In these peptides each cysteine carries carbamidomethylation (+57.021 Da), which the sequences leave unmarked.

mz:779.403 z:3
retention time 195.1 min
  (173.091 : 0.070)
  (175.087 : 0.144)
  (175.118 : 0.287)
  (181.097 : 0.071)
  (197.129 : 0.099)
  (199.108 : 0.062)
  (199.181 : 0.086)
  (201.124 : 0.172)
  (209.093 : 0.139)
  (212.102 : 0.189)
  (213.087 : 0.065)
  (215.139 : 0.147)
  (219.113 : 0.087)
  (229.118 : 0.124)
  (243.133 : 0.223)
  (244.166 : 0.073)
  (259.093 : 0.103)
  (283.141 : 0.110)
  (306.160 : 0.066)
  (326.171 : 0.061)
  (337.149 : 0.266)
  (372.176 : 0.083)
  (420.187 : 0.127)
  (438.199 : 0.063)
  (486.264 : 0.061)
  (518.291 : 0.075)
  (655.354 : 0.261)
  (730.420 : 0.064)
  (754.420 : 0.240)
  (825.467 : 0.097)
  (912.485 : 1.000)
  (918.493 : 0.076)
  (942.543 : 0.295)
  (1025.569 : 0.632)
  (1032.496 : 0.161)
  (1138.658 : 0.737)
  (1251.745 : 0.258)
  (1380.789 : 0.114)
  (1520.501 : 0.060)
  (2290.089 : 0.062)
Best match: EPQTEEELEILISAVHETIR
ID confidence: almost certain, 99%
Mods: none
Theoretical neutral mass: 2335.1907 Da
Explained intensity: 71%
Backbone bonds with an ion: 10 of 19
From protein: Eukaryotic translation initiation factor 3 subunit B (A0A3Q0KGE3)
Protein positions: 647-666
Precursor neutral mass: 2335.187 Da
Residues whose order the peaks leave open: E1-L8, E17-I19
Assigned peaks: 175.118 -> y1, 197.129 -> internal-TI-H2O, 199.108 -> a2, 201.124 -> internal-IS, 209.093 -> b2-H2O, 215.139 -> internal-TI, 243.133 -> internal-EL, 259.093 -> internal-EE, 337.149 -> b3-H2O, 372.176 -> internal-EEL, 438.199 -> b4-H2O, 518.291 -> y4, 655.354 -> y5, 754.420 -> y6, 825.467 -> y7, 912.485 -> y8, 1025.569 -> y9, 1138.658 -> y10, 1251.745 -> y11, 1380.789 -> y12

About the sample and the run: The specimen is from Schistosoma mansoni. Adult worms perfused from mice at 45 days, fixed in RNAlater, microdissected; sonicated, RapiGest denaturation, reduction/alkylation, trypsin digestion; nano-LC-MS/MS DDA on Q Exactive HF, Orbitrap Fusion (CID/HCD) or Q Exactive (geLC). The sample: material: male head; time: adult, 45 days after mouse infection; sex: male. Protease for the digest: trypsin.